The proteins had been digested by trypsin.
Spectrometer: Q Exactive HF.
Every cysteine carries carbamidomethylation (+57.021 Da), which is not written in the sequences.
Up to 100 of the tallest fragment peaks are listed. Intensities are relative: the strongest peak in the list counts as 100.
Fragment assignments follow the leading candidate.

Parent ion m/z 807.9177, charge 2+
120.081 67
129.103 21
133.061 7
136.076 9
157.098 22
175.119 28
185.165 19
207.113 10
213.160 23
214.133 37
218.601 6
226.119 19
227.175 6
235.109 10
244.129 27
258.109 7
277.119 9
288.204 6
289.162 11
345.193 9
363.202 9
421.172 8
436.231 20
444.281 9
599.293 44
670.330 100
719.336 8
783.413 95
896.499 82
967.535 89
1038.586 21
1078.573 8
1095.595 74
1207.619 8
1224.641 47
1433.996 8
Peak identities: 175.119 -> y1, 289.162 -> y2, 436.231 -> y3, 599.293 -> y4, 670.330 -> y5, 783.413 -> y6, 896.499 -> y7, 967.535 -> y8, 1095.595 -> y9, 1224.641 -> y10, 157.098 -> b2, 244.129 -> b3, 719.336 -> b7, 1078.573 -> y9-NH3, 1207.619 -> y10-NH3, 226.119 -> b3-H2O, 129.103 -> a2, 207.113 -> internal SF-CO, 227.175 -> internal LI, 235.109 -> internal SF, 258.109 -> internal EQ, 277.119 -> internal FE, 421.172 -> internal GSFE, 120.081 -> F immonium, 136.076 -> Y immonium
Interpretation: VGSFEQALIAYFNR
Confidence: 0.99
Modifications: none; Elemental formula: C75H111N19O21; Calculated monoisotopic mass: 1613.8202 Da; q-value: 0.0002; Precursor neutral mass: 1613.821 Da; Order not fixed by the main ion series: V1-G2